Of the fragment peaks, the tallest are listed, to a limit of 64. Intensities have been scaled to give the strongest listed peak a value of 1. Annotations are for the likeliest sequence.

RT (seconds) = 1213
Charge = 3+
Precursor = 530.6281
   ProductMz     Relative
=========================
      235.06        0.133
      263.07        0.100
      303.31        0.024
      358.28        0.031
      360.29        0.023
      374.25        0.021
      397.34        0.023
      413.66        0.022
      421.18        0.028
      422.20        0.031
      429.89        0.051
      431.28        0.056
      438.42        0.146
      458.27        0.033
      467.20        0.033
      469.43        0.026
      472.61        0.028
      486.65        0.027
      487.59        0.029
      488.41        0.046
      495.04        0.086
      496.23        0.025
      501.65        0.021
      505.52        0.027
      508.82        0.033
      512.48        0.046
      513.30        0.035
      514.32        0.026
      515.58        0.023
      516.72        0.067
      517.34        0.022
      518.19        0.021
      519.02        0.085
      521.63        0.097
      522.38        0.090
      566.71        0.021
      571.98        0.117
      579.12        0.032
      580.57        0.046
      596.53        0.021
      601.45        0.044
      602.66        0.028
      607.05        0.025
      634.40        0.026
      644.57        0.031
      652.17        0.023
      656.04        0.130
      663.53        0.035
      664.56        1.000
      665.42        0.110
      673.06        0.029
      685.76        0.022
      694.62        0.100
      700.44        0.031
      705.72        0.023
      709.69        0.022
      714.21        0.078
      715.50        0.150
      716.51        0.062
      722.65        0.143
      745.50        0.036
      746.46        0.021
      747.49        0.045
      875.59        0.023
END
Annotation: 303.31 [y3] | 431.28 [y4] | 601.45 [y6] | 715.50 [y7] | 358.28 [y7^2+] | 664.56 [y12^2+] | 263.07 [b2] | 634.40 [b5] | 747.49 [b6] | 875.59 [b7] | 438.42 [b7^2+] | 722.65 [b13^2+] | 716.51 [y7 isotope]
Proposed peptide: YVNKEIQNAVQGVK
Confidence: 0.99
Modified residues: none
Molecular formula: C70H116N20O22
Mass error: +3.2 ppm
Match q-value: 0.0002
Protein match: Clusterin (Clu, P05371)
Protein's organism: Rattus norvegicus
Measured neutral mass: 1588.862 Da
Stretches of unproven order: Y1-V2, N3-E5, A9-V10, G12-V13

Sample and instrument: Organism of origin: Rattus norvegicus. Recorded for this sample: strain: Brown Norway; material: retina; health: ocular hypertension; treatment: hypertonic saline episcleral vein injection; time: 3 weeks after ocular hypertension. Digested with trypsin. Measured on LTQ Orbitrap Velos. MS2 resolution: low (0.5 m/z tolerance).